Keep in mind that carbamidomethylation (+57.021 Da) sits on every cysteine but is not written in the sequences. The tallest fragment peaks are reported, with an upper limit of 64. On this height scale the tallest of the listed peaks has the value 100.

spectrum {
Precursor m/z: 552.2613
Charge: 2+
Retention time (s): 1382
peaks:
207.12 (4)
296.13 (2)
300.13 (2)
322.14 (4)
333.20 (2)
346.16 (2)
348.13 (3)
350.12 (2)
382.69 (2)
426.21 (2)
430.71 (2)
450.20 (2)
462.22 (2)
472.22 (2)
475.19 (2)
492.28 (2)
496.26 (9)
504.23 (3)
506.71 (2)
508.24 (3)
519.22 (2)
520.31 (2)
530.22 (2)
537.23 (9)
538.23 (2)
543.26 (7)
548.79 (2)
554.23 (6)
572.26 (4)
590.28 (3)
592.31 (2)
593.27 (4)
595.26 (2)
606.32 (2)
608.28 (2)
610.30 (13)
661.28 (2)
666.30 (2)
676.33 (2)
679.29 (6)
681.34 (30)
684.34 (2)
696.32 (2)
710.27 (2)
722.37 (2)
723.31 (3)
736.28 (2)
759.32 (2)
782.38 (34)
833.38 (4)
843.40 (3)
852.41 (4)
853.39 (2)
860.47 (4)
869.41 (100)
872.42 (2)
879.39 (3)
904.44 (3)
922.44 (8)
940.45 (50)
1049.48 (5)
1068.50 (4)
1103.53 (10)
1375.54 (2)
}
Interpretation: YASTANYWK
How sure: confident
Molecular formula: C52H70N12O15
Calculated mass: 1102.5084 Da
Mass error: -0.3 ppm
Explained intensity: 65%
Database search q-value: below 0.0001
Neutral mass: 1102.508 Da
Order not shown by the fragments: W8-K9
Ion assignments: y2 333.20, y3 496.26, y4 610.30, y5 681.34, y6 782.38, y7 869.41, y8 940.45, b3 322.14, b6 608.28, y4-NH3 593.27, y6-H2O++ 382.69, y7-H2O++ 426.21, y8-H2O 922.44, y8-NH3++ 462.22, p-H2O++ 543.26

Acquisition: Species sampled: Flavobacterium johnsoniae. Digestion enzyme: trypsin. MS instrument: timsTOF Pro.